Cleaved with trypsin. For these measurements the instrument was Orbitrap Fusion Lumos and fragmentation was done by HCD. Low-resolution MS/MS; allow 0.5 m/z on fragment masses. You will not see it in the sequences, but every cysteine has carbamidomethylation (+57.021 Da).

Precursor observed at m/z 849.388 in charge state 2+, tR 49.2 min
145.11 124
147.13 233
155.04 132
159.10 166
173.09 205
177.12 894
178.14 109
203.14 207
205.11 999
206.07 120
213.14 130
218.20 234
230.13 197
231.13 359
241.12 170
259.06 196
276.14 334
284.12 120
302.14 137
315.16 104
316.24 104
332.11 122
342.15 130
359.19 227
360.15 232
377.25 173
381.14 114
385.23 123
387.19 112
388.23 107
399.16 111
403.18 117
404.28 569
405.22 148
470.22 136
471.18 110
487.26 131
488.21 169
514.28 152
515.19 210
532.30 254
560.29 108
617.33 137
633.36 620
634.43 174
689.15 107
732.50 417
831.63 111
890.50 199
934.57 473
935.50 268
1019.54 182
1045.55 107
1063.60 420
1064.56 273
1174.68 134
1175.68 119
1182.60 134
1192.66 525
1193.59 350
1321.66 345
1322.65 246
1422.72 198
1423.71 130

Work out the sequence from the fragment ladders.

From precursor m/z 849.388 and charge 2+, the neutral mass comes to 1696.761 Da.

For the y series, read from the C-terminus and start from water plus a proton (19.018):
y1 147.13: +128.11 = K/Q
y2 218.20: +71.07 = A
y3 404.28: +186.08 = W
y4 532.30: +128.02 = K/Q
y5 633.36: +101.06 = T
y6 732.50: +99.14 = V
y8 934.57: +202.07 = a gap, perhaps A + M, or D + S, or T + T
y9 1063.60: +129.03 = E
y10 1192.66: +129.06 = E
y11 1321.66: +129.00 = E
y12 1422.72: +101.06 = T
Intact peptide (MH+) less the final y ion: 275.05 = a gap, perhaps C(+57.02) + D, or F + K/Q, or K/Q + M(+15.99)

b series (read from the N-terminus; start 1.007, a proton):
b2 205.11: +204.10 = a gap, perhaps F + G, or G + M(+15.99)
b3 276.14: +71.03 = A
b4 377.25: +101.11 = T

The steps fix (204.10 Da)ATEEE(202.07 Da)VT(K/Q)WA(K/Q), where a mass stands for residues that they leave open.

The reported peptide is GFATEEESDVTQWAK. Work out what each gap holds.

204.10: GF, 204.090 by calculation
202.07: SD, 202.059 by calculation
Whole peptide: calculated 1696.758 Da, measured 1696.761.

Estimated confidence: confident, 99%
Interpreted peaks:
m/z 147.13: y1
m/z 159.10: imm(W)
m/z 177.12: a2
m/z 205.11: b2
m/z 218.20: y2
m/z 276.14: b3
m/z 359.19: b4-H2O
m/z 377.25: b4
m/z 387.19: y3-NH3
m/z 404.28: y3
m/z 405.22: y3 M+1
m/z 488.21: b5-H2O
m/z 514.28: y4-H2O
m/z 532.30: y4
m/z 617.33: b6-H2O
m/z 633.36: y5
m/z 634.43: y5 M+1
m/z 732.50: y6
m/z 934.57: y8
m/z 935.50: y8 M+1
m/z 1045.55: y9-H2O
m/z 1063.60: y9
m/z 1064.56: y9 M+1
m/z 1192.66: y10
m/z 1193.59: y10 M+1
m/z 1321.66: y11
m/z 1322.65: y11 M+1
m/z 1422.72: y12
m/z 1423.71: y12 M+1